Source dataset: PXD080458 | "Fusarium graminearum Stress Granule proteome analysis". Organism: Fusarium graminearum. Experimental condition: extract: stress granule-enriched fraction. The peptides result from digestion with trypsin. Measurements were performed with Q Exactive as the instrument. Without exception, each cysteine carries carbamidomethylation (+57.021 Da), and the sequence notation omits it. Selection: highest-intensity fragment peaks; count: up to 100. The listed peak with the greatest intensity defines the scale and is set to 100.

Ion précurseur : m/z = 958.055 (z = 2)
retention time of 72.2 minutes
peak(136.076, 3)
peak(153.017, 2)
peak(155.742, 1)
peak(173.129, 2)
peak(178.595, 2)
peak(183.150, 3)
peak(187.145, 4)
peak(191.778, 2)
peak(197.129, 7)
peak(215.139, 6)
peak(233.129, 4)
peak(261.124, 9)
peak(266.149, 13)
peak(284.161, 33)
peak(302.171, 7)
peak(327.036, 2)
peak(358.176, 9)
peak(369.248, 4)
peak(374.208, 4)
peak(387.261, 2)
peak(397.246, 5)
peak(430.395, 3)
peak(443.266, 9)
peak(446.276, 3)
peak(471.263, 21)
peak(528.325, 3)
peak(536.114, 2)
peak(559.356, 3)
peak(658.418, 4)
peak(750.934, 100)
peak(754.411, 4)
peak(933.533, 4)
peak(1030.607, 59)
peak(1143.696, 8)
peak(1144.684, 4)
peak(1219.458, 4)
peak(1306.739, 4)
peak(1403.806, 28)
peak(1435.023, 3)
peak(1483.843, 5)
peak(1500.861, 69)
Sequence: ITSLPPYLPFQVISLAR
P(correct): 99%
Modified residues: none
Chemical formula: C92H147N21O23
Calculated monoisotopic mass: 1914.0979 Da
Intensity explained: 86%
From protein: J domain-containing protein (FUG_LOCUS35116, A0A2H3G0V8)
Organism: Gibberella zeae
Observed mass: 1914.095 Da
Residues the ladder does not order: I1-T2, P9-Q11, S14-R17
Fragment assignments:
136.08	Y immonium
187.15	a2
197.13	b2-18
215.14	b2
233.13	internal PY-28
261.12	internal PY
284.16	b3-18
302.17	b3
358.18	internal PPY
374.21	internal PYL
397.25	b4-18
446.28	y4
471.26	internal LPPY
559.36	y5
658.42	y6
750.93	y13^2
754.41	b7-18
1030.61	y9
1143.70	y10
1306.74	y11
1403.81	y12
1483.84	y13-17
1500.86	y13